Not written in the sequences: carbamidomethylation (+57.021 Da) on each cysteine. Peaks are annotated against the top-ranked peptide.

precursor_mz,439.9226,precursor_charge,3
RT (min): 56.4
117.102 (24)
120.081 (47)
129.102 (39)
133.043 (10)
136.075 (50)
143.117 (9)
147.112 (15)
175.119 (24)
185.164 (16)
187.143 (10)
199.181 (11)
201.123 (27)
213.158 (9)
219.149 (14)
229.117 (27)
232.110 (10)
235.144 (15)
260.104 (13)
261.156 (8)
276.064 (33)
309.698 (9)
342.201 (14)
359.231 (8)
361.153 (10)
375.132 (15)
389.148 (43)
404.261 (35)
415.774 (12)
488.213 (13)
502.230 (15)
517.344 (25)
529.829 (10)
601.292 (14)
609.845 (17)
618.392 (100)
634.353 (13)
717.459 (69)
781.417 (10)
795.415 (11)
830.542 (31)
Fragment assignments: 618.392 -> y5, 717.459 -> y6, 389.148 -> int CDL, 404.261 -> y3, 276.064 -> int CD, 830.542 -> y7, 201.123 -> int VT, 229.117 -> int DL, 517.344 -> y4, 175.119 -> y1, 609.845 -> y10^2, 185.164 -> int LV-CO, 502.230 -> int CDLL, 375.132 -> b3, 342.201 -> int DLL, 601.292 -> b5, 260.104 -> b2, 488.213 -> b4, 415.774 -> y7^2, 232.110 -> a2, 133.043 -> imm(C(cam)), 529.829 -> y9^2, 309.698 -> y5^2, 213.158 -> int LV, 359.231 -> y6^2
Hits: {"VCDLLVTITKR": "almost certain"}
Mods: only the fixed ones; Formula: C57H104N16O17S; Monoisotopic mass: 1316.7486 Da; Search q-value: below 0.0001; Precursor neutral mass: 1316.746 Da

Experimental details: Material from Nasonia vitripennis was analysed. Digestion protease: trypsin. The spectra were recorded on Q Exactive HF.